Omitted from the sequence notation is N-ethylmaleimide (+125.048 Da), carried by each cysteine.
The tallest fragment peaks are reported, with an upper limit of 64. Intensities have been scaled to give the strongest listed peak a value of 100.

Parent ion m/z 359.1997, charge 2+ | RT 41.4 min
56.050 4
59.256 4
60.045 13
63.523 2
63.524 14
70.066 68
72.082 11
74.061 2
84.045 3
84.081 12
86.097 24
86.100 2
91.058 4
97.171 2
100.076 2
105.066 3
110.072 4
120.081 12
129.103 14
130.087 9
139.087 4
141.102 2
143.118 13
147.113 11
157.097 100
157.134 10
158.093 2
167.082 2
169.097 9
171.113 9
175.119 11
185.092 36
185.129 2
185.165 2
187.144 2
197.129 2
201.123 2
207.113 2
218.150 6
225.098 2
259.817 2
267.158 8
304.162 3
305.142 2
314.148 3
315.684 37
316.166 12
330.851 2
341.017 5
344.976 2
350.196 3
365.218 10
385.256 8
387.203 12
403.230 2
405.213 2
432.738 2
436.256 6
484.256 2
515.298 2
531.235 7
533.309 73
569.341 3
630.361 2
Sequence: SPPAFAK
Confidence in the match: confident, 99%
Runners-up: n/a
Mods: none | Calculated mass: 716.3857 Da | Precursor error: -1.2 ppm | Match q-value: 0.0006 | Protein: Krueppel homolog 2 (Kr-h2, Q9V447) | Observed mass: 716.385 Da
Interpreted peaks:
m/z 157.097: a2
m/z 533.309: y5
m/z 70.066: imm. P
m/z 315.684: y6^2
m/z 185.092: b2
m/z 129.103: y1-H2O
m/z 60.045: a1
m/z 84.081: imm. K-NH3
m/z 120.081: imm. F
m/z 316.166: int. PAF
m/z 387.203: int. PAFA
m/z 147.113: y1
m/z 365.218: y3
m/z 169.097: int. PA
m/z 130.087: y1-NH3
m/z 267.158: y5^2
m/z 218.150: y2
m/z 436.256: y4
m/z 350.196: parent-H2O^2
m/z 141.102: int. PA-CO
m/z 167.082: b2-H2O
m/z 201.123: y2-NH3
m/z 484.256: int. PPAFA
m/z 630.361: y6

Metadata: Organism of origin: Drosophila melanogaster. Experimental condition: strain: S2R+; material: cells; genotype: control knockdown (lacZ dsRNA). Enzyme used for proteolysis: trypsin. MS2 spectra: HCD, acquired on Q Exactive Plus.